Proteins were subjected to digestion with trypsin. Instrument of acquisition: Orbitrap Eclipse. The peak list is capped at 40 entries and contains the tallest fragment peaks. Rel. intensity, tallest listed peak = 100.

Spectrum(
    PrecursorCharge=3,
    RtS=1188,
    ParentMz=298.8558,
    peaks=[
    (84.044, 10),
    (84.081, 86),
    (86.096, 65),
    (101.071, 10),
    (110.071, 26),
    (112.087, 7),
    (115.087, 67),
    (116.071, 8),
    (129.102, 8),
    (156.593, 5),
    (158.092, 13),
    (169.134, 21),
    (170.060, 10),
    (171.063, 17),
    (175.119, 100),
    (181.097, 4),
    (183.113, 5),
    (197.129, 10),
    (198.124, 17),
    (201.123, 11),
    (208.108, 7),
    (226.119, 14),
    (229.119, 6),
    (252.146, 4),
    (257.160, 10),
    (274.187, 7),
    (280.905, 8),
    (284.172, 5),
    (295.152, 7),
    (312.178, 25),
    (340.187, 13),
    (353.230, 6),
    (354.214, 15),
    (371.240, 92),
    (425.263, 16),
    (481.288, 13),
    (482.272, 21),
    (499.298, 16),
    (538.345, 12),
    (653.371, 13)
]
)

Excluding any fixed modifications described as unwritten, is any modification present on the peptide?
Modifications to report: none.

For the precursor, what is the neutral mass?
With 1.00728 as the proton mass, (m/z − 1.00728) × 3 = 893.546 Da.

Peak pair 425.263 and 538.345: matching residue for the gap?
The spacing comes out at 113.082. That corresponds to leucine or isoleucine (L/I), residue mass 113.084.

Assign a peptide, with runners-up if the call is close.
KLDLLHR - 99%

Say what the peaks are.
| m/z | ion |
|---|---|
| 84.081 | immonium K-NH3 |
| 86.096 | immonium L/I |
| 110.071 | immonium H |
| 112.087 | immonium R-NH3 |
| 156.593 | y2++ |
| 158.092 | y1-NH3 |
| 175.119 | y1 |
| 295.152 | y2-NH3 |
| 312.178 | y2 |
| 340.187 | b3-NH3 |
| 425.263 | y3 |
| 538.345 | y4 |
| 653.371 | y5 |

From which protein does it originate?
Uncharacterized protein (TGME49_289540, S8EZZ7), residues 658 to 664 (other genes whose proteins hold it: 1).

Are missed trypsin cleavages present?
1, located after K1.

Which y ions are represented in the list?
y1, y2, y3, y4 and y5.